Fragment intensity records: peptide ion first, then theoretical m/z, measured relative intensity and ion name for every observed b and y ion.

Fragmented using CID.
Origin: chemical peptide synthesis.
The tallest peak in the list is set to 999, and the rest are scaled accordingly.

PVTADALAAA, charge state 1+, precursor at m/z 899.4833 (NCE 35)
298.176	10	b3
369.213	20	b4
484.240	170	b5
555.277	100	b6
668.361	250	b7
703.362	30	y8
739.398	699	b8
810.436	999	b9

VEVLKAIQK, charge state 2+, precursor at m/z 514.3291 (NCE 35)
147.113	10	y1
229.118	549	b2
230.150	50	y4++
275.171	50	y2
294.197	20	y5++
328.187	280	b3
350.739	30	y6++
388.255	60	y3
400.274	999	y7++
441.271	100	b4
459.293	330	y4
464.795	310	y8++
569.366	70	b5
587.388	490	y5
640.403	70	b6
700.472	549	y6
753.487	120	b7
799.540	649	y7
881.545	160	b8
928.583	50	y8

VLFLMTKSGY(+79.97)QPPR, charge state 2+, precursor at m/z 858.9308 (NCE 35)
272.172	40	y2
360.228	130	b3
369.224	350	y3
417.251	20	b7++
442.687	30	y7++
460.767	30	b8++
473.312	100	b4
497.283	100	y4
506.734	60	y8++
557.258	50	y9++
604.353	130	b5
610.793	10	b10++
622.778	140	y10++
674.822	30	b11++
679.320	200	y11++
705.400	130	b6
740.313	110	y5
752.855	509	y12++
771.875	30	b13++
797.334	480	y6
809.397	380	y13++
833.495	150	b7
884.366	999	y7
920.527	140	b8
977.549	50	b9
1012.461	290	y8
1113.509	490	y9
1220.578	70	b10
1244.549	240	y10
1348.637	310	b11
1357.633	40	y11
1445.690	20	b12
1504.702	50	y12
1542.743	30	b13

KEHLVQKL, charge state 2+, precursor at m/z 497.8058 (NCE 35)
244.166	10	y4++
258.145	60	b2
260.197	140	y2
368.211	40	b6++
369.237	60	y6++
388.255	70	y3
395.204	80	b3
432.259	999	b7++
433.758	60	y7++
487.324	120	y4
508.288	90	b4
600.408	100	y5
607.356	250	b5
735.415	370	b6
737.467	230	y6
863.510	30	b7
866.509	130	y7

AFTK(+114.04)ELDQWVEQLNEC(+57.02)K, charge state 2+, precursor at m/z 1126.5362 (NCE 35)
436.186	70	y3
550.229	380	y4
562.298	40	b4
603.285	10	y9++
617.299	10	b9++
663.313	280	y5
667.314	10	y10++
691.341	100	b5
724.827	10	y11++
731.354	10	b11++
791.372	300	y6
795.383	20	b12++
804.425	160	b6
845.891	30	y13++
851.925	20	b13++
919.452	390	b7
920.414	999	y7
966.960	170	y14++
973.468	40	b15++
1017.483	10	y15++
1019.483	549	y8
1047.510	200	b8
1053.484	20	b16++
1091.018	30	y16++
1205.562	410	y9
1233.590	210	b9
1332.658	300	b10
1333.620	869	y10
1448.647	250	y11
1461.701	170	b11
1561.732	120	y12
1589.759	100	b12
1690.774	80	y13
1702.844	120	b13
1816.886	40	b14
1945.929	20	b15

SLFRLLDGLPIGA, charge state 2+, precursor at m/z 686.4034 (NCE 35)
357.213	500	y4
470.297	20	y5
504.293	10	b4
508.300	20	b9++
527.319	50	y6
556.827	130	b10++
586.345	20	y11++
613.369	290	b11++
617.377	20	b5
642.346	210	y7
642.887	30	y12++
730.461	120	b6
755.430	10	y8
845.488	120	b7
868.514	10	y9
902.509	40	b8
1015.594	999	b9
1225.730	10	b11

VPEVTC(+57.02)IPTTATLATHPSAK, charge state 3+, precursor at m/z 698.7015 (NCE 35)
326.171	266	b3
356.193	67	y7++
402.235	500	y4
412.735	133	y8++
425.239	200	b4
463.259	100	y9++
498.777	33	y10++
526.287	133	b5
539.294	333	y5
599.825	433	y12++
640.341	666	y6
648.351	966	y13++
686.318	366	b6
704.893	67	y14++
711.378	799	y7
784.909	266	y15++
799.402	533	b7
824.462	400	y8
835.433	999	y16++
846.935	200	b16++
884.967	666	y17++
895.461	67	b17++
896.455	100	b8
925.510	366	y9
938.977	67	b18++
949.488	732	y18++
974.496	133	b19++
996.547	133	y10
997.502	233	b9
1097.595	67	y11
1098.550	67	b10
1169.587	67	b11
1198.643	33	y12
1270.635	33	b12
1295.695	200	y13

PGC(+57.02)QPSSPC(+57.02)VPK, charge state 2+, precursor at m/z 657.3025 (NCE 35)
244.166	180	y2
315.112	110	b3
343.234	20	y3
443.171	280	b4
540.224	20	b5
580.265	60	y10++
600.317	220	y5
608.776	20	y11++
627.255	30	b6
687.349	50	y6
714.288	70	b7
774.381	60	y7
871.434	999	y8
971.371	30	b9
999.493	70	y9
1070.439	370	b10
1216.545	30	y11

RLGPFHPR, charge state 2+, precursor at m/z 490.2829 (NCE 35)
175.119	160	y1
212.637	120	b4++
270.192	60	b2
272.172	310	y2
286.171	30	b5++
327.214	50	b3
354.701	509	b6++
355.690	480	y6++
403.227	80	b7++
409.231	140	y3
412.232	709	y7++
556.299	50	y4
571.335	150	b5
653.352	70	y5
708.394	999	b6
710.373	390	y6
805.447	170	b7
823.457	500	y7